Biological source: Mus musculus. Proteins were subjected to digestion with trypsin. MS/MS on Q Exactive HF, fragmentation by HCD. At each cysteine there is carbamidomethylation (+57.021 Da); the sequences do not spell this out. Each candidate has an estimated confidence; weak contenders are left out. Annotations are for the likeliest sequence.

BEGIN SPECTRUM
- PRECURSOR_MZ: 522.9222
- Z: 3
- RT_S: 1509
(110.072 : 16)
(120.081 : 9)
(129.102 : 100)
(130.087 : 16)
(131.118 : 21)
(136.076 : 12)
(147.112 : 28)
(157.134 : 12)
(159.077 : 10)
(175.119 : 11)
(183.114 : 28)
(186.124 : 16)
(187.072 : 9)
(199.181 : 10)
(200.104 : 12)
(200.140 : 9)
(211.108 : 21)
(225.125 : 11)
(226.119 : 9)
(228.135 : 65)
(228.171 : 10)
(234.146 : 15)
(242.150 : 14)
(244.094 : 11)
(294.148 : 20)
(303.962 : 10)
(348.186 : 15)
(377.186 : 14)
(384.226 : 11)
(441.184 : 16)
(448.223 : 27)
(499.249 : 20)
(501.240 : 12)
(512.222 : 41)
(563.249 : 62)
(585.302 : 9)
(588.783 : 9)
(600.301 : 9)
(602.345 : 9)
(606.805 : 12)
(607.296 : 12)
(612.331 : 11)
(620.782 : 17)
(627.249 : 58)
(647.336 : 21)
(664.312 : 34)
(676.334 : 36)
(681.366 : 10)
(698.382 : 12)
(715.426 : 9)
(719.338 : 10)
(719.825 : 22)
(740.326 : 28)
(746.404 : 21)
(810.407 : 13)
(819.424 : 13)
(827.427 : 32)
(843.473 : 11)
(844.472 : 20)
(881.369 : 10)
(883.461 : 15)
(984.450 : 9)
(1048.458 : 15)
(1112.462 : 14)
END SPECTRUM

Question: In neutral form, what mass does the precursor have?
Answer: Evaluating 3 × (m/z − 1.00728) gives 1565.745 Da.

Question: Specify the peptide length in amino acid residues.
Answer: 13 residues in total.

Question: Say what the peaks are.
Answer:
129.102: y1-H2O
130.087: y1-NH3
147.112: y1
200.140: a2
211.108: b2-NH3
228.135: b2
294.148: y2
377.186: y3-CH4SO
441.184: y3
448.223: y4-CH4SO
512.222: y4
563.249: y5-CH4SO
588.783: y10-CH4SO^2+
620.782: y10^2+
627.249: y5
676.334: y6-CH4SO
698.382: b6
740.326: y6
810.407: b7-NH3
827.427: b7
1048.458: y9-CH4SO
1112.462: y9

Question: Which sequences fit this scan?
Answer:
- LNVKNEELDAM[Oxidation]M[Oxidation]K	almost certain

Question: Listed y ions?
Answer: y1, y2, y3, y4, y5, y6, y9 and y10.

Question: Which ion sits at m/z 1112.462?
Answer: Ion: y9. m/z: 1112.462. Corresponds to the last 9 residues (NEELDAMMK), charge 1+.